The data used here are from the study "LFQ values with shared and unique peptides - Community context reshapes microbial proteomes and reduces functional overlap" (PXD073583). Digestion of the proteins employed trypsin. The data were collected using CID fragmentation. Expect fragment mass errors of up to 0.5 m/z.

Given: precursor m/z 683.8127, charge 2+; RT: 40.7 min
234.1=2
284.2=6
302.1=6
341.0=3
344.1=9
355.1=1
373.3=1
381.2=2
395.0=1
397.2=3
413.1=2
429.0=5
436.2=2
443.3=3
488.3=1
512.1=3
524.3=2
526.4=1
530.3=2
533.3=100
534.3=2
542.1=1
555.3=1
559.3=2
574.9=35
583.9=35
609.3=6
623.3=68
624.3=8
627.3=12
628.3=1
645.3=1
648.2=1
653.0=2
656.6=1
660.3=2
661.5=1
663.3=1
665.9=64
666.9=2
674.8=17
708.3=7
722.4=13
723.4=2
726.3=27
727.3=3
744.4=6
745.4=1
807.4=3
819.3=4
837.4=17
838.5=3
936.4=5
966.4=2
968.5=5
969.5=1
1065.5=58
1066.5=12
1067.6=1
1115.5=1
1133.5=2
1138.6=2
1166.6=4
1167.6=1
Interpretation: EATPMDVPEYSK
Confidence in the match: high
Mods: none | Calculated mass: 1365.6122 Da | Precursor mass error: -1.0 ppm | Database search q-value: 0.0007 | Protein: Elongation factor G (SAMN02745229_02341, A0A1M5ZJ88) | Position in protein: 189-200 | Species: Butyrivibrio fibrisolvens
What each peak is:
234.1=2 = ?
284.2=6 = b3-H2O
302.1=6 = b3
341.0=3 = ?
344.1=9 = ?
355.1=1 = ?
373.3=1 = ?
381.2=2 = b4-H2O
395.0=1 = ?
397.2=3 = y3
413.1=2 = ?
429.0=5 = ?
436.2=2 = ?
443.3=3 = ?
488.3=1 = ?
512.1=3 = b5-H2O
524.3=2 = ?
526.4=1 = ?
530.3=2 = ?
533.3=100 = y9++
534.3=2 = ?
542.1=1 = ?
555.3=1 = ?
559.3=2 = ?
574.9=35 = y10-H2O++
583.9=35 = y10++
609.3=6 = ?
623.3=68 = y5
624.3=8 = y5 isotope
627.3=12 = b6-H2O
628.3=1 = b6-H2O isotope
645.3=1 = ?
648.2=1 = ?
653.0=2 = ?
656.6=1 = ?
660.3=2 = ?
661.5=1 = ?
663.3=1 = ?
665.9=64 = ?
666.9=2 = ?
674.8=17 = precursor-H2O++
708.3=7 = ?
722.4=13 = y6
723.4=2 = y6 isotope
726.3=27 = b7-H2O
727.3=3 = ?
744.4=6 = b7
745.4=1 = b7 isotope
807.4=3 = ?
819.3=4 = ?
837.4=17 = y7
838.5=3 = y7 isotope
936.4=5 = ?
966.4=2 = ?
968.5=5 = y8
969.5=1 = y8 isotope
1065.5=58 = y9
1066.5=12 = y9 isotope
1067.6=1 = ?
1115.5=1 = ?
1133.5=2 = ?
1138.6=2 = ?
1166.6=4 = y10
1167.6=1 = y10 isotope